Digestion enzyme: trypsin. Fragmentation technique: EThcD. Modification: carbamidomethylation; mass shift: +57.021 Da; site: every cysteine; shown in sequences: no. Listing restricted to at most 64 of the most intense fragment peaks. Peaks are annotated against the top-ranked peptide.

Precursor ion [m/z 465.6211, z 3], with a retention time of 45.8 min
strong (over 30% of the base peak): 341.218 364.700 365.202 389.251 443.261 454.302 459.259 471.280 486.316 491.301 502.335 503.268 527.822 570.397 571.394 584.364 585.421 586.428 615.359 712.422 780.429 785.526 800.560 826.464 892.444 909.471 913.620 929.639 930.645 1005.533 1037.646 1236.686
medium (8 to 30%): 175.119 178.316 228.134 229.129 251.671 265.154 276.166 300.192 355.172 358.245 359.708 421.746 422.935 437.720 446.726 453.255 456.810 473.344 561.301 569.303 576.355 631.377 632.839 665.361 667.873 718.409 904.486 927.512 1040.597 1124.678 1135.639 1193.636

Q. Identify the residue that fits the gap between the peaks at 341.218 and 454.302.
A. With a residue mass of 113.084, leucine or isoleucine (L/I) matches the gap of 113.084.

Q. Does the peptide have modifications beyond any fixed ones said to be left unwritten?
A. None.

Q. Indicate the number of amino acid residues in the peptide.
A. 13 residues.

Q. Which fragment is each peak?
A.
  175.12 y1 +R
  421.75 y7²⁺
  471.28 y8²⁺ +V
  527.82 y9²⁺ +I
  584.36 y10²⁺ +L
  422.94 y11³⁺ +V
  712.42 z6
  826.46 z7 +N
  576.36 z10²⁺ +LIV
  228.13 b3 +AGV
  341.22 b4 +L
  454.30 b5 +I
  358.25 c4
  570.40 c6 +IV
  1037.65 c10
  1124.68 c11 +S
  389.25 b8-H2O²⁺

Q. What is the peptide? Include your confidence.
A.
#1 AGVLIVNKPQSLR (99%)
Likely also present: KLMTTTSELITR (3+), giving y2 276.17, y4 502.34, y5 631.38, y6 718.41, b8 892.44, b9 1005.53